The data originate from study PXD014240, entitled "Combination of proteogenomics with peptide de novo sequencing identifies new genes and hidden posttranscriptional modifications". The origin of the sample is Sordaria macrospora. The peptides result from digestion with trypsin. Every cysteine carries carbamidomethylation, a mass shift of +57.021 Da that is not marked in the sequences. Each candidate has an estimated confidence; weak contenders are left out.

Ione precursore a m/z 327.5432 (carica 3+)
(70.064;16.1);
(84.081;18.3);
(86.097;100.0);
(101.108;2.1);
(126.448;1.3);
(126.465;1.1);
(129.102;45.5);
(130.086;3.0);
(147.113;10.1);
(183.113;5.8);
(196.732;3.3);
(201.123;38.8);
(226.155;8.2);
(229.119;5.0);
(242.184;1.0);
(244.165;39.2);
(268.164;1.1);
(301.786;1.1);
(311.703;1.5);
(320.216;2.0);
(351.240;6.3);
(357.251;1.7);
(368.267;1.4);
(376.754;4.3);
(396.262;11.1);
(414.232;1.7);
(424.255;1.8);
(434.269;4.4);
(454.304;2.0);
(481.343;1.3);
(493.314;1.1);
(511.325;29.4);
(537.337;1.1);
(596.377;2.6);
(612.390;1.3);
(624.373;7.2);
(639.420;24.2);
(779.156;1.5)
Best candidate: LDIKGPLPK
Confidence in the match: very high, 99%
Other candidates: none
Calculated monoisotopic mass: 979.6066 Da; Precursor mass error: +1.2 ppm; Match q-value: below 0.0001; From protein: NADH-cytochrome b5 reductase (SMACR_02843, A0A8S8ZPZ1); Location: 185-193; Precursor neutral mass: 979.608 Da; Order not fixed by the main ion series: none
Annotation: 147.11: y1 +K; 244.17: y2 +P; 357.25: y3 +L; 454.30: y4 +P; 511.33: y5 +G; 639.42: y6 +K; 320.22: y6++; 376.75: y7++ +I; 434.27: y8++ +D; 229.12: b2 +LD; 624.37: b6; 129.10: y1-H2O; 130.09: y1-NH3; 226.16: y2-H2O; 311.70: y6-NH3++; 201.12: a2; 596.38: a6; 268.16: int. GPL; 396.26: int. IKGP; 414.23: int. DIKG; 70.06: imm(P); 84.08: imm(K-NH3); 86.10: imm(L/I); 101.11: imm(K)